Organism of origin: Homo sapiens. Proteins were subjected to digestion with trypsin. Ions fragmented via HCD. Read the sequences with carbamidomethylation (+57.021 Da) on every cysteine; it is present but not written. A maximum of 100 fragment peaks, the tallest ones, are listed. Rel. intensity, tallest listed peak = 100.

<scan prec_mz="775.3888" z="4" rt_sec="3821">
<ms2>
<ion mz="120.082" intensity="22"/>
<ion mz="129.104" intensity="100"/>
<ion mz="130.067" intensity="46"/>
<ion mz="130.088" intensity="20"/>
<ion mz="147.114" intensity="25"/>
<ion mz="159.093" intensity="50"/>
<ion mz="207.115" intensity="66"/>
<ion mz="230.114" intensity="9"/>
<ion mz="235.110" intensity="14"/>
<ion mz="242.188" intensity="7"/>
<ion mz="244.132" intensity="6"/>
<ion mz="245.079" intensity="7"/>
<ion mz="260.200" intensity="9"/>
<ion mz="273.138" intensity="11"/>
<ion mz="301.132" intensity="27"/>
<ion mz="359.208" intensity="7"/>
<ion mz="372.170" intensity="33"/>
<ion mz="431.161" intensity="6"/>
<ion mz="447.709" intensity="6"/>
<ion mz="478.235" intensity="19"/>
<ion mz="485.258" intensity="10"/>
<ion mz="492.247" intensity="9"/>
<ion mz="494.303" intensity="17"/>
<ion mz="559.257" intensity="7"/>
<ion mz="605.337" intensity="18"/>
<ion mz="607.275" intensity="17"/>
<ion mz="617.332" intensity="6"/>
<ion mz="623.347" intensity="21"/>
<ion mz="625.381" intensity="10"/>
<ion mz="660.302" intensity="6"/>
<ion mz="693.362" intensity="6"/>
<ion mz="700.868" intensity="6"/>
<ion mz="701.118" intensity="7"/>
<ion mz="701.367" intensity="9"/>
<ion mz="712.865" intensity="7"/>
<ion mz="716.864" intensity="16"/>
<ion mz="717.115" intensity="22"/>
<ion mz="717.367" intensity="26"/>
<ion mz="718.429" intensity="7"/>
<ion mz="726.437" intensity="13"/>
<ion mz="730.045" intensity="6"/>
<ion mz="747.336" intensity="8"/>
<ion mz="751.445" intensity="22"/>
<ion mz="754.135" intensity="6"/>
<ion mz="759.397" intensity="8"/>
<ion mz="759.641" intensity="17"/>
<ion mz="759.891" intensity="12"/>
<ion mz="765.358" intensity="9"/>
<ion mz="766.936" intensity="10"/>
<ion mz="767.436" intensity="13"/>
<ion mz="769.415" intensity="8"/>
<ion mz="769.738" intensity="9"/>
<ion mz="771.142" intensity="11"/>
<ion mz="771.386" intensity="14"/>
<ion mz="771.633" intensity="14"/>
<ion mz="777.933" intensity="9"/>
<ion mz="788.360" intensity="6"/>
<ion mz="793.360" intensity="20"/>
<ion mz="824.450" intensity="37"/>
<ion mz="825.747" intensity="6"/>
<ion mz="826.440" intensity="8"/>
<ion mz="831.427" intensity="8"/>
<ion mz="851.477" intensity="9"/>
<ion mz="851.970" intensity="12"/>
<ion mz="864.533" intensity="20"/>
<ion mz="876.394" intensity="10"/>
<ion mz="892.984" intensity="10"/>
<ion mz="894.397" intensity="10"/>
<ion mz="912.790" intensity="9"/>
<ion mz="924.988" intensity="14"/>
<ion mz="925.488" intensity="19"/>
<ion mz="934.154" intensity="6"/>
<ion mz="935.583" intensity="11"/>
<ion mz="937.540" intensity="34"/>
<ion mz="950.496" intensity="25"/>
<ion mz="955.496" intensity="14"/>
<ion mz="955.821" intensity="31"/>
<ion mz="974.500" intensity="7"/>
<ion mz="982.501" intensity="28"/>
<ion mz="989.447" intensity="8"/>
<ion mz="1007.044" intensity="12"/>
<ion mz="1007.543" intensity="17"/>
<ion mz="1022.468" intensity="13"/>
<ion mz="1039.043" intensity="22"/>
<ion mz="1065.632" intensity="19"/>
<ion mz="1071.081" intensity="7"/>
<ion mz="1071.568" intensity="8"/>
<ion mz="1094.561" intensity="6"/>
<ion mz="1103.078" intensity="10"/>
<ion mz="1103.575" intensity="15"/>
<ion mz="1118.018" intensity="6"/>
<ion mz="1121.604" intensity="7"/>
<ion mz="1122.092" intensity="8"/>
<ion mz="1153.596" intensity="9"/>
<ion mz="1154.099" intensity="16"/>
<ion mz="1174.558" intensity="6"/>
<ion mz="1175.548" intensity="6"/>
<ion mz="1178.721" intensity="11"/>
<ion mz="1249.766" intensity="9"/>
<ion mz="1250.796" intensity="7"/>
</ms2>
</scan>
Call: SFKDEWTQLDM[Oxidation]FYRNWALKESFIK
Probability correct: 0.99
Modified residues: oxidation on M11
Formula: C145H208N34O40S
Precursor mass error: +8.2 ppm
Protein's organism: Homo sapiens
Residues whose order the peaks leave open: S1-F2, M11-F12, Y13-N15, W16-A17, S21-F22
Annotated peaks:
* 147.114 = y1
* 260.200 = y2
* 494.303 = y4
* 623.347 = y5
* 751.445 = y6
* 864.533 = y7
* 777.933 = y12^2+
* 924.988 = y14^2+
* 982.501 = y15^2+
* 1039.043 = y16^2+
* 1103.078 = y17^2+
* 1153.596 = y18^2+
* 831.427 = y19^3+
* 912.790 = y21^3+
* 716.864 = y22^4+
* 235.110 = b2
* 478.235 = b4
* 607.275 = b5
* 793.360 = b6
* 447.709 = b7^2+
* 1022.468 = b8
* 989.447 = b15^2+
* 1118.018 = b17^2+
* 1174.558 = b18^2+
* 129.104 = y1-18
* 130.088 = y1-17
* 242.188 = y2-18
* 605.337 = y5-18
* 769.415 = y12-17^2+
* 892.984 = y14-64^2+
* 950.496 = y15-64^2+
* 1007.044 = y16-64^2+
* 1071.081 = y17-64^2+
* 1094.561 = y17-17^2+
* 1121.604 = y18-64^2+
* 876.394 = b7-18
* 207.115 = a2
* 759.397 = precursor-64^4+
* 372.170 = int. NWA
* 431.161 = int. DEW
* 485.258 = int. NWAL
* 492.247 = int. KESF
* 559.257 = int. KDEW
* 120.082 = imm(F)
* 159.093 = imm(W)
* 717.115 = y22^4+ isotope
* 717.367 = y22^4+ 2nd isotope
* 759.641 = precursor-64^4+ isotope
* 759.891 = precursor-64^4+ 2nd isotope
* 925.488 = y14^2+ isotope
* 1007.543 = y16-64^2+ isotope
* 1103.575 = y17^2+ isotope
* 1154.099 = y18^2+ isotope